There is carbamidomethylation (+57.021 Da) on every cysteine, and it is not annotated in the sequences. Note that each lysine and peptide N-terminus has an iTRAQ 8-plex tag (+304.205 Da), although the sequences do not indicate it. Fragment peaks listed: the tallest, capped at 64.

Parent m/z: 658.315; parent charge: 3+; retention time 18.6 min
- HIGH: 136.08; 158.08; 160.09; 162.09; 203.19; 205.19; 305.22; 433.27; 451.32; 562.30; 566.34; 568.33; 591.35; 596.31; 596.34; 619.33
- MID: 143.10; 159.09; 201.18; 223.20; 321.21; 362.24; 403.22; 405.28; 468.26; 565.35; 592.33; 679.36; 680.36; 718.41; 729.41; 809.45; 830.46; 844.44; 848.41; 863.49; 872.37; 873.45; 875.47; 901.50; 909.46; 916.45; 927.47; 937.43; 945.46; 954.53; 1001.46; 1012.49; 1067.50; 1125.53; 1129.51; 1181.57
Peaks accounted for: 451.32 (y1), 566.34 (y2), 729.41 (y3), 433.27 (b1), 596.34 (b2), 1001.46 (b5), 405.28 (a1), 568.33 (a2), 136.08 (Imm-Y)
Ranked matches:
- QYM[Oxidation]EEENYDK (confidence 0.99)
Modifications: oxidation on M3; Chemical formula: C71[13C]14H129N19[15N]2O30S; Calculated mass: 1971.9345 Da; Matched intensity: 31%; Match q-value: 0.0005; Organism: Felis catus; Precursor neutral mass: 1971.923 Da; Residues whose order the peaks leave open: M3-E5, E6-N7

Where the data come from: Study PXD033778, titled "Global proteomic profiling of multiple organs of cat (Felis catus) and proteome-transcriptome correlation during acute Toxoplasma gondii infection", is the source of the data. Origin (species): Felis catus. Recorded for this sample: time: 7 days post-infection. Digestion protease: trypsin. The instrument was TripleTOF 5600.